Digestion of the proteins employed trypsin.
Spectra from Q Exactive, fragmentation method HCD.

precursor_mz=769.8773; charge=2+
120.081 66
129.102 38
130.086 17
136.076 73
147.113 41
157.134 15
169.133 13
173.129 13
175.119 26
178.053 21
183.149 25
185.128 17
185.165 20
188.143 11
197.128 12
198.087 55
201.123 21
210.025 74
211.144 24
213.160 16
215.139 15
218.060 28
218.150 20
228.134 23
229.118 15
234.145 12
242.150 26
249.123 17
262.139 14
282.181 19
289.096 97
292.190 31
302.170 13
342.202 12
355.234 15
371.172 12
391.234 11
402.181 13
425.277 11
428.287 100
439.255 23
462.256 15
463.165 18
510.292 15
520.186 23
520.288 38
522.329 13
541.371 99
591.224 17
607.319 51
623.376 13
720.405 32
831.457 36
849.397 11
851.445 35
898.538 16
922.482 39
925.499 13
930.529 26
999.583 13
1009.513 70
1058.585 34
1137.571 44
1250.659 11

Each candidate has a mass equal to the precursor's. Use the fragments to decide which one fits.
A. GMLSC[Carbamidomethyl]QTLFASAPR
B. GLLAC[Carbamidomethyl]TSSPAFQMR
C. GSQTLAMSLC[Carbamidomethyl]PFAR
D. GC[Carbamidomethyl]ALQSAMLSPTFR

D
b and y ions that find a matching peak: 1 for A, 2 for B, 1 for C and 12 for D.

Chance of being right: 99%
Assignments:
120.08	immonium F
175.12	y1
218.06	b2
289.10	b3
402.18	b4
520.29	y4
607.32	y5
720.41	y6
851.45	y7
922.48	y8
1009.51	y9
1137.57	y10
1250.66	y11